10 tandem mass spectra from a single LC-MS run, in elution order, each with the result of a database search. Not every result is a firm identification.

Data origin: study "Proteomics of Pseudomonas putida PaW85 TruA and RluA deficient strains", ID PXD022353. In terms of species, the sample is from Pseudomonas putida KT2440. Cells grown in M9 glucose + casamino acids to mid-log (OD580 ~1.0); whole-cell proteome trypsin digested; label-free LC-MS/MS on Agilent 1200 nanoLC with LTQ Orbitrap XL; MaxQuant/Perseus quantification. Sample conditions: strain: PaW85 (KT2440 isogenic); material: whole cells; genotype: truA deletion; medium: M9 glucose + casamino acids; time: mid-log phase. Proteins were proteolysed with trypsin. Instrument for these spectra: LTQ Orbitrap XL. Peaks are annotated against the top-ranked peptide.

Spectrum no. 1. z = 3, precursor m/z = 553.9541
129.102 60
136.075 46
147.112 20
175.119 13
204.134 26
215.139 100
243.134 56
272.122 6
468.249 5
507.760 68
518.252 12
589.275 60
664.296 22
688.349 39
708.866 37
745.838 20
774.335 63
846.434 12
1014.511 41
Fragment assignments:
mz,ion
129.102,y_1-H2O
147.112,y_1
215.139,a_2
243.134,b_2
507.760,y_9^2+
589.275,PHEQP internal
688.349,b_13^2+
708.866,y_13^2+
1014.511,y_9
Best hit: LETTSLPHEQPAAHK at M+1, probable, 85%
Modifications: none; Share of listed intensity explained: 68%; Protein: DNA mismatch repair protein MutS (mutS, Q88ME7); Location: 794-808; Taxon: Pseudomonas putida; Measured neutral mass: 1658.840 Da (M+1 peak)

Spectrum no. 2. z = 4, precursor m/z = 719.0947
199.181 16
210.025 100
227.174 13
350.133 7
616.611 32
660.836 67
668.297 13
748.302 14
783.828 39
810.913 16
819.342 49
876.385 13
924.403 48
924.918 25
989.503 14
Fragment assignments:
mz,ion
199.181,a_2
227.174,b_2
616.611,y_16^3+
668.297,y_11^2+
748.302,y_12^2+
783.828,y_13^2+
819.342,y_14^2+
924.403,y_16^2+
Best hit: LLQHFGIDTPLAAC[Carbamidomethyl]HEHNERDEGGR at M+1, probable, 90%
Modifications: carbamidomethylation on C14; Share of listed intensity explained: 48%; Protein: Ribosomal RNA small subunit methyltransferase I (rsmI, Q88N86); Location: 56-80; Taxon: Pseudomonas putida; Measured neutral mass: 2872.350 Da (M+1 peak)

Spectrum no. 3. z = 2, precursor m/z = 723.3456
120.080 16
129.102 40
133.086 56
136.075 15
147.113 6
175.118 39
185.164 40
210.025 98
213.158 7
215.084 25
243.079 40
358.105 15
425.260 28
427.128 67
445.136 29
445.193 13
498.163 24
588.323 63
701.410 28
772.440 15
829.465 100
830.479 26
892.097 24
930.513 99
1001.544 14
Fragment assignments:
mz,ion
136.075,immonium Y
175.118,y_1
215.084,a_2
243.079,b_2
358.105,b_3
425.260,y_3
427.128,b_4-H2O
445.136,b_4
498.163,b_5-H2O
588.323,y_4
701.410,y_5
772.440,y_6
829.465,y_7
930.513,y_8
1001.544,y_9
Best hit: C[Pyro-carbamidomethyl]VDSATGAIYHLR, likely, 75%
Measured neutral mass: 1444.677 Da

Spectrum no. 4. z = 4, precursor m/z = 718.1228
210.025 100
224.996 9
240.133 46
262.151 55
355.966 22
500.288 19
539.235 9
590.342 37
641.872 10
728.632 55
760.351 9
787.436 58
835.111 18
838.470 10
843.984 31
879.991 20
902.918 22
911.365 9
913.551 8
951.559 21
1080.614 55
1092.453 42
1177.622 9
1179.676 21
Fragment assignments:
mz,ion
500.288,y_4
641.872,y_12^2+
787.436,y_14^2+
835.111,y_23^3+
843.984,y_15^2+
913.551,y_8
Best hit: IN[Deamidated]HTGEVC[Carbamidomethyl]AQALYQGQALTAKLPEVR at M+1, possible, 40%; or INHTGEVC[Carbamidomethyl]AQ[Deamidated]ALYQGQALTAKLPEVR at M+1, unlikely, 10%; or INHTGEVC[Carbamidomethyl]AQALYQGQALTAKLPEVR at M+2, unlikely, 5%
Measured neutral mass: 2868.462 Da (M+1 peak)

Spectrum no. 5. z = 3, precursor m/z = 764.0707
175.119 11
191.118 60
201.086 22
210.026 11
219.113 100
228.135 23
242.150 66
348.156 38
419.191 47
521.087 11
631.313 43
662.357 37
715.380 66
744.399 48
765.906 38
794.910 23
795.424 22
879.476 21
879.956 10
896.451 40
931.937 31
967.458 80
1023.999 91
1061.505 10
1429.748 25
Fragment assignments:
mz,ion
191.118,a_2
201.086,AE internal
219.113,b_2
228.135,IN internal
348.156,b_3
419.191,b_4
662.357,y_6
715.380,y_13^2+
744.399,y_7-NH3
765.906,y_14^2+
879.476,y_16^2+
1429.748,y_13
Best hit: FAEAINLTPSSLHFVPM[Oxidation]SALK at M+1, probable, 90%
Modifications: oxidation on M17; Share of listed intensity explained: 54%; Protein: Sulfate adenylyltransferase subunit 1 (cysNC, Q88NA8); Location: 187-207; Taxon: Pseudomonas putida; Measured neutral mass: 2289.190 Da (M+1 peak)

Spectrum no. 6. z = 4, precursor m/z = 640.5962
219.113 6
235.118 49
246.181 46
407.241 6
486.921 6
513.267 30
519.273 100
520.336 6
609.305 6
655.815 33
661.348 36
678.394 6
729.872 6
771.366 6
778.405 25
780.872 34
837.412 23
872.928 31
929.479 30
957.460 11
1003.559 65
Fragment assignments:
mz,ion
219.113,FA internal
235.118,PH internal
246.181,y_2
407.241,b_4
486.921,y_12^3+
519.273,y_13^3+
661.348,y_11^2+
678.394,b_7
729.872,y_12^2+
778.405,y_13^2+
1003.559,b_10
Best hit: VGLHLTGPLDPHTGWIRDFAEVK at M+1, probable, 90%
Modifications: none; Share of listed intensity explained: 62%; Protein: 6-carboxy-5,6,7,8-tetrahydropterin synthase (queD, Q88KE9); Location: 34-56; Taxon: Pseudomonas putida; Measured neutral mass: 2558.356 Da (M+1 peak)

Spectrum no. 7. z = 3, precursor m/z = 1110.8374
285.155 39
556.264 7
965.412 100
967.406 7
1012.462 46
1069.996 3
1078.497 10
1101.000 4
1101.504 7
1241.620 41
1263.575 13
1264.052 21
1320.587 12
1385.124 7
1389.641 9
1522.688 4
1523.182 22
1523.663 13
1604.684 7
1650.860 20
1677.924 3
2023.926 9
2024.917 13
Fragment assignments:
mz,ion
285.155,b_3
1012.462,y_18^2+
1069.996,y_19^2+
1264.052,y_22^2+
1320.587,y_23^2+
1385.124,y_24^2+
1389.641,y_12
1523.182,y_26^2+
2023.926,y_18
2024.917,y_18 13C
Best hit: NAVFEELC[Carbamidomethyl]N[Deamidated]LDPTFAMSPDYADRKENANP at M+1, possible, 60%; or NAVFEELC[Carbamidomethyl]NLDPTFAMSPDYADRKENANP at M+2, unlikely, 30%
Protein: Transcriptional regulator, LysR family (PP_1942, Q88LJ0); Location: 292-320; Taxon: Pseudomonas putida; Measured neutral mass: 3329.490 Da (M+1 peak)

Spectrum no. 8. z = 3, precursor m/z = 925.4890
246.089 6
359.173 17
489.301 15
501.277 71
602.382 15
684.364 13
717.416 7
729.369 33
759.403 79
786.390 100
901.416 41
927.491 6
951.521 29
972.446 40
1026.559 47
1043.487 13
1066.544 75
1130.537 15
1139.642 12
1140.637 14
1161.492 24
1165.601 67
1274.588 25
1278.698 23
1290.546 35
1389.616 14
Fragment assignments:
mz,ion
489.301,y_5
602.382,y_6
684.364,b_14^2+
717.416,y_7
759.403,b_7
927.491,b_9
951.521,y_9
1026.559,b_10
1066.544,y_10
1139.642,b_11
1140.637,b_11 13C
1165.601,y_11
1278.698,y_12
Best hit: KAPDFTVPAVLGNGEIVDSFN[Deamidated]LASAIK, probable, 90%
Modifications: deamidation on N21; Mass error: -3.1 ppm; Share of listed intensity explained: 48%; Protein: Thioredoxin peroxidase (tsaA, Q88NW9); Location: 8-34; Taxon: Pseudomonas putida; Measured neutral mass: 2773.445 Da

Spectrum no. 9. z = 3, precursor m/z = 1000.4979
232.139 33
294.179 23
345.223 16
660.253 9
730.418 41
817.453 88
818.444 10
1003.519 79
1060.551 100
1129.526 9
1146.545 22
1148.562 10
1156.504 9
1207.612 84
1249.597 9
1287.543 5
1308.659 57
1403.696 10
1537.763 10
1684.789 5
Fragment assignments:
mz,ion
232.139,y_2
345.223,y_3
660.253,b_6-NH3
730.418,y_7
817.453,y_8
1003.519,y_9
1060.551,y_10
1129.526,b_10-NH3
1146.545,b_10
1207.612,y_11
1308.659,y_12
1537.763,y_14
Best hit: QDTGQFIEINPAFTQTFGWSSAQVLGR at M+1, probable, 90%
Modifications: none; Share of listed intensity explained: 87%; Protein: PAS/PAC/GAF sensor-containing diguanylate cyclase/phosphodiesterase (PP_1983, Q88LF0); Location: 430-456; Taxon: Pseudomonas putida; Measured neutral mass: 2998.472 Da (M+1 peak)

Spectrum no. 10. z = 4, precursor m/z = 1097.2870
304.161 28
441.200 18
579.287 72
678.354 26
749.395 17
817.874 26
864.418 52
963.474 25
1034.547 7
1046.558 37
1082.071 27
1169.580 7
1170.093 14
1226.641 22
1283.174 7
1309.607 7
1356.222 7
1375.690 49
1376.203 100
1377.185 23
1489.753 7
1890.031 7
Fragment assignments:
mz,ion
441.200,PEVD internal
579.287,y_5
678.354,y_6
749.395,y_7
817.874,y_15^2+
864.418,y_8
963.474,y_9
1169.580,b_21^2+
1375.690,b_25^2+
1376.203,b_25^2+ 13C
1489.753,y_27^2+
Best hit: SQGFEVVDLSKDTPLHEQIVDILGEPEVDC[Carbamidomethyl]AVDAVGFEAR at M+2, probable, 90%
Modifications: carbamidomethylation on C30; Share of listed intensity explained: 68%; Protein: Formaldehyde dehydrogenase (fdhA, Q88R06); Location: 229-268; Taxon: Pseudomonas putida; Measured neutral mass: 4385.119 Da (M+2 peak)